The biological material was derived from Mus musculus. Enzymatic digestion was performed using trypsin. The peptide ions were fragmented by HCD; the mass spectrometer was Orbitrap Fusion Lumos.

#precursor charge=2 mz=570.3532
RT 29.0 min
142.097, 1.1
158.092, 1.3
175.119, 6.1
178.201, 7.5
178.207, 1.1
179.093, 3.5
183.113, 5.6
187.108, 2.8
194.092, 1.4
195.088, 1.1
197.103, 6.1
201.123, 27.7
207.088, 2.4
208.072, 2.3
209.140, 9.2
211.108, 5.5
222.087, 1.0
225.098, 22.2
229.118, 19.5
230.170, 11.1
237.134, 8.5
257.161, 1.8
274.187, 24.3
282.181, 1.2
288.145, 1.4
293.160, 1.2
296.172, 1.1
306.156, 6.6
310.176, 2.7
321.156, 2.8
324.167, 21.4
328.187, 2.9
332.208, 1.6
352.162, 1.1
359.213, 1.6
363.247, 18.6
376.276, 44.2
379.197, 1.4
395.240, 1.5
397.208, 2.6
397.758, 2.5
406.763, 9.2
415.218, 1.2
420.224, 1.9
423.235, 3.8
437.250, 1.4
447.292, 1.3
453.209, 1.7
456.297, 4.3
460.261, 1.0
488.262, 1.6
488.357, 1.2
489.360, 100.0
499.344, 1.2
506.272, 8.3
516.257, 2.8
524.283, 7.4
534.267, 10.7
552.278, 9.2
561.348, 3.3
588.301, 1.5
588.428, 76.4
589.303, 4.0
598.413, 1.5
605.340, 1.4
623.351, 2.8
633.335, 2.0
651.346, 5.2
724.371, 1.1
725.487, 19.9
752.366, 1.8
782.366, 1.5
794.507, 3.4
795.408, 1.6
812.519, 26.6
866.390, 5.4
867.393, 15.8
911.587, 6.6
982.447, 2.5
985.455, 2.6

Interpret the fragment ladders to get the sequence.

Precursor record: m/z 570.3532 | charge 2+ | neutral mass 1138.692 Da.

y series (read from the C-terminus; start 19.018, water plus a proton):
y1 376.276: +357.258 = K(+229.16)
y2 489.360: +113.084 = L/I
y3 588.428: +99.068 = V
y4 725.487: +137.059 = H
y5 812.519: +87.032 = S
y6 911.587: +99.068 = V
MH+ minus the last y ion: 228.11 = tentatively D + L/I, or E + V, or M + P, order unknown

The b series goes from the N-terminus, and its starting value is a proton (1.007):
b2 229.118: +228.111 = tentatively D + L/I, or E + V, or M + P, order unknown
b3 328.187: +99.069 = V
b4 415.218: +87.031 = S
b5 552.278: +137.060 = H
b6 651.346: +99.068 = V
Mass difference, last b ion to MH+ minus H2O: 470.34 = tentatively K(+229.16) + L/I, order unknown

Result: (228.111 Da)VSHVLK(tmt), incomplete where a mass is shown. Read L as L or I.

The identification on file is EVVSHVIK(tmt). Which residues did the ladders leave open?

EV accounts for the 228.111 gap (calc. 228.111).
Calculated mass 1138.691 Da; observed 1138.692 Da.

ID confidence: firm, 99%
Fragment annotation:
m/z 187.108: internal VS
m/z 197.103: internal SH-CO
m/z 201.123: a2
m/z 207.088: internal SH-H2O
m/z 209.140: internal HV-CO
m/z 211.108: b2-H2O
m/z 225.098: internal SH
m/z 229.118: b2
m/z 230.170: whole tag
m/z 237.134: internal HV
m/z 306.156: internal VSH-H2O
m/z 310.176: b3-H2O
m/z 324.167: internal VSH
m/z 328.187: b3
m/z 363.247: y4++
m/z 376.276: y1
m/z 397.208: b4-H2O
m/z 397.758: y5-H2O++
m/z 406.763: y5++
m/z 415.218: b4
m/z 423.235: internal VVSH
m/z 437.250: internal SHVI
m/z 447.292: y6-H2O++
m/z 456.297: y6++
m/z 489.360: y2
m/z 524.283: a5
m/z 534.267: b5-H2O
m/z 552.278: b5
m/z 561.348: precursor-H2O++
m/z 588.428: y3
m/z 623.351: a6
m/z 633.335: b6-H2O
m/z 651.346: b6
m/z 725.487: y4
m/z 794.507: y5-H2O
m/z 812.519: y5
m/z 911.587: y6